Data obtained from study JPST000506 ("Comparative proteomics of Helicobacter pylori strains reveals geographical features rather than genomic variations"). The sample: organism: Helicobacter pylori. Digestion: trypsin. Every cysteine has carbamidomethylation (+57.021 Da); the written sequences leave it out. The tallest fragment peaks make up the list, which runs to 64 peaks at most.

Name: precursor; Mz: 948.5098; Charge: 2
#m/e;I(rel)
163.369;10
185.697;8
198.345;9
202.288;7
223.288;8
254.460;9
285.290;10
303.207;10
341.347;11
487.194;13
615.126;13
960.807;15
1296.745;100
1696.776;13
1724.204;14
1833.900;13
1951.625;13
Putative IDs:
  EWGNIPIIAAGGIWDRK 0.60
Assigned peaks: 303.207 = y2 | 1296.745 = y12 | 487.194 = b4